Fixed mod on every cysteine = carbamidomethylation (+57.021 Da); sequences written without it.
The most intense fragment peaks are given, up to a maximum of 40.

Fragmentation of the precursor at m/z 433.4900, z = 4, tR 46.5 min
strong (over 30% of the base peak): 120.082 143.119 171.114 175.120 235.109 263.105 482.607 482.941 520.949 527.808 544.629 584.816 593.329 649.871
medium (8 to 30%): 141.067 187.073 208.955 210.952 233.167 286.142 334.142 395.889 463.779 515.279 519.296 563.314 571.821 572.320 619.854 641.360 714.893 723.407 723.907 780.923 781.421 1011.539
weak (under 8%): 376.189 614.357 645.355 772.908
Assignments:
y1: 175.12
y4: 614.36
y7++: 463.78
y8++: 527.81
y9++: 593.33
y9+++: 395.89
y10++: 649.87
y11++: 723.41
y11+++: 482.61
y12++: 780.92
y12+++: 520.95
y13+++: 544.63
b2: 171.11
b3: 286.14
y8-NH3++: 519.30
y9-NH3++: 584.82
y10-NH3++: 641.36
y11-NH3++: 714.89
a2: 143.12
int. AD: 187.07
int. DF-CO: 235.11
int. DF: 263.11
int. ADF: 334.14
int. DFL: 376.19
immonium F: 120.08
y11+++ isotope: 482.94
y11++ isotope: 723.91
y12++ isotope: 781.42
Peptide call: VADFLMQGRVPWRR
Match confidence: 0.99
PTMs: none; Mass error: +6.4 ppm; Bonds covered: 9 of 13; From protein: Myosin light chain kinase 3 (MYLK3, Q32MK0); Residues: 137-150; Taxon: Homo sapiens; Precursor neutral mass: 1729.931 Da

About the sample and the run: Biological source: Homo sapiens. Enzyme: trypsin. For these spectra the fragmentation method was HCD.